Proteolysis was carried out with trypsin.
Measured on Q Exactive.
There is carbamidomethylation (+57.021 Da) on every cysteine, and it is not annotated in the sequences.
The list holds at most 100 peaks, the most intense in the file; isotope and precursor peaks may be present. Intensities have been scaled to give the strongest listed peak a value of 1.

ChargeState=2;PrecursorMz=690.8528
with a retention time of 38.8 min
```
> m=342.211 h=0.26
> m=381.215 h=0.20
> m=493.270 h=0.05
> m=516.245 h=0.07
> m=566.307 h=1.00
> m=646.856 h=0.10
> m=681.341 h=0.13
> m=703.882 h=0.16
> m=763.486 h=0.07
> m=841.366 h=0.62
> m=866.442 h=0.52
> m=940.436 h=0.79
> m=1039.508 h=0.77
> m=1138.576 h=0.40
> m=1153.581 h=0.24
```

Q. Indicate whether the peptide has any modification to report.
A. Modifications to report: none.

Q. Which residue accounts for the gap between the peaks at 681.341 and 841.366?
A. That is a gap of 160.025, so it matches cysteine (C) with carbamidomethylation (residue mass 160.031).

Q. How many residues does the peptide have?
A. Residue count: 11.

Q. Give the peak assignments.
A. y(4) (566.307), y(5) +D (681.341), y(6) +C (841.366), y(7) +V (940.436), y(8) +V (1039.508), y(9) +V (1138.576)

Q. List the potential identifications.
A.
* EIVVVCDPFFR, 99%

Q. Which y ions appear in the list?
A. y4, y5, y6, y7, y8 and y9.

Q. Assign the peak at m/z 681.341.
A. The signal at m/z 681.341 is annotated y(5): the last 5 residues (DPFFR), charge 1+.

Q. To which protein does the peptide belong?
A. 2-C-methyl-D-erythritol 4-phosphate cytidylyltransferase, chloroplastic (ISPD, P69834), residues 124 to 134 (other genes whose proteins hold it: 4).